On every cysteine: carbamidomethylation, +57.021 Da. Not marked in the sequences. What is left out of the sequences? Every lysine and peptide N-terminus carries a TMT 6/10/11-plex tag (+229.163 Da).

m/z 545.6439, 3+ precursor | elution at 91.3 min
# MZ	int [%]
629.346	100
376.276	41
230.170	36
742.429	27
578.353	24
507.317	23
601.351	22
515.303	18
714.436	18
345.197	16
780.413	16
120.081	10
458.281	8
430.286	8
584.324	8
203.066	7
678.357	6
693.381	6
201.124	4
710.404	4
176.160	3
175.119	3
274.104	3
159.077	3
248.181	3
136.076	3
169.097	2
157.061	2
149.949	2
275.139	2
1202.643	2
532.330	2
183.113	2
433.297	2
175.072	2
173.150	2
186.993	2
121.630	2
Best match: DIGNIISDAMK - confident
Calculated monoisotopic mass: 1633.9115 Da
Share of listed intensity explained: 86%
Bonds covered: 10 of 10
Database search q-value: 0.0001
Taxon: Mus musculus
Observed mass: 1633.910 Da
Order taken from the database: none
Ion assignments: y1 = 376.276, y2 = 507.317, y3 = 578.353, y4 = 693.381, y5 = 780.413, b1 = 345.197, b2 = 458.281, b3 = 515.303, b4 = 629.346, b5 = 742.429, a2 = 430.286, a4 = 601.351, a5 = 714.436, internal SD-CO = 175.072, internal IS-H2O = 183.113, internal IS = 201.124, internal SD = 203.066, internal SDA = 274.104, intact tag = 230.170

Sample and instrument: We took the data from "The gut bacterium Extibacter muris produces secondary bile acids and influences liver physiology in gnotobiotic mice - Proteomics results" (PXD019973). Species: Mus musculus. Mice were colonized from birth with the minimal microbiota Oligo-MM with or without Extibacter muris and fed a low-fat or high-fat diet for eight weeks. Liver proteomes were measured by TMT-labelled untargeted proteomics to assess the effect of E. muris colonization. The sample: material: liver. The enzyme used for digestion was trypsin. These spectra were measured on Q Exactive HF.